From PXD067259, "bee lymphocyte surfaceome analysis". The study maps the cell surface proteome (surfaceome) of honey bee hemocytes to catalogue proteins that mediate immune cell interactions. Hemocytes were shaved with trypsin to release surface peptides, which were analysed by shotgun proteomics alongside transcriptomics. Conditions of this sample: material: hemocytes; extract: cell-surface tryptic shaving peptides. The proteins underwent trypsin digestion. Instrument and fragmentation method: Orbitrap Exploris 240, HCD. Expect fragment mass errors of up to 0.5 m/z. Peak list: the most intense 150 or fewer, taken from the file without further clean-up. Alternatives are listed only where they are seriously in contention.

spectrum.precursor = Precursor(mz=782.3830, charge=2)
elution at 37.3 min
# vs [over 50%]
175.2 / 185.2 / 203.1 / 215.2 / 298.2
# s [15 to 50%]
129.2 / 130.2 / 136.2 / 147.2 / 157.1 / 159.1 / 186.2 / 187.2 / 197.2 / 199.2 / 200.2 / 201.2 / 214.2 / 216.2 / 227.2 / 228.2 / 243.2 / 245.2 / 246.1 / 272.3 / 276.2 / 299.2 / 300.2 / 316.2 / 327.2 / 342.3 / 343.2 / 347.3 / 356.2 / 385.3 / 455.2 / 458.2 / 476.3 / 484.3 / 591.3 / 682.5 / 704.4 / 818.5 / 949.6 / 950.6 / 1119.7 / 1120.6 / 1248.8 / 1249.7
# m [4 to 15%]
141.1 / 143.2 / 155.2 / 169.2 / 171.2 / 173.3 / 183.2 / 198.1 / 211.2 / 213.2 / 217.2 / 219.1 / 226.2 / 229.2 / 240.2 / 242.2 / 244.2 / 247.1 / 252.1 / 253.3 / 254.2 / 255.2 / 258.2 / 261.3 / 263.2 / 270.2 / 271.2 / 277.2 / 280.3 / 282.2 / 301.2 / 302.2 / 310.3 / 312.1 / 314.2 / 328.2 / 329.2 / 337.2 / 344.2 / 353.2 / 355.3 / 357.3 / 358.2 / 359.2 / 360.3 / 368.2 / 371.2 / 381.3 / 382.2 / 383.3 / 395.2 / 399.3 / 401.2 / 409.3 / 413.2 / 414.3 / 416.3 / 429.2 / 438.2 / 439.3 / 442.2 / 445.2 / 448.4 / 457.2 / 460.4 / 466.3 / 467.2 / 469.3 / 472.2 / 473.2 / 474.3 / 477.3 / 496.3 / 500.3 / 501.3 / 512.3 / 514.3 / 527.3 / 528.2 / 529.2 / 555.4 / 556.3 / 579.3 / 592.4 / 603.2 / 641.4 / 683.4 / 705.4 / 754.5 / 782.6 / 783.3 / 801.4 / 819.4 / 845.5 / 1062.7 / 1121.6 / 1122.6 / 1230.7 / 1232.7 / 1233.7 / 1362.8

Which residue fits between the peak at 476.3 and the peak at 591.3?
Difference 115.0, in line with aspartate (D) (residue mass 115.0).

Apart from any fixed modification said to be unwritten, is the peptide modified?
No, there is none to report.

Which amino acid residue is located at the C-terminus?
Residue: lysine (K).

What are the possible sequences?
#1 TTLEGLMNIDEAEK: 0.99

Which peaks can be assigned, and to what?
y1-18 129.2 | y1-17 130.2 | y1 147.2 | a2 175.2 | b2-18 185.2 | b2 203.1 | y2-18 258.2 | y2 276.2 | b3-18 298.2 | b3 316.2 | y3 347.3 | b4 445.2 | y4 476.3 | y4 M+1 477.3 | b5-18 484.3 | y5 591.3 | y5 M+1 592.4 | y6 704.4 | y6 M+1 705.4 | y7-17 801.4 | y7 818.5 | y7 M+1 819.4 | y8 949.6 | y8 M+1 950.6 | y9 1062.7 | y10 1119.7 | y10 M+1 1120.6 | y11 1248.8 | y11 M+1 1249.7

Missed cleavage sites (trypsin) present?
Missed sites: 0.

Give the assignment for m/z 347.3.
The ion y3 gives the peak at m/z 347.3; it corresponds to the last 3 residues (AEK), charge 1+.

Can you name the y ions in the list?
y1, y2, y3, y4, y5, y6, y7, y8, y9, y10 and y11.

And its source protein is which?
Laminin subunit gamma-1 (LOC409474, A0A7M7MQZ9), residues 1135 to 1148.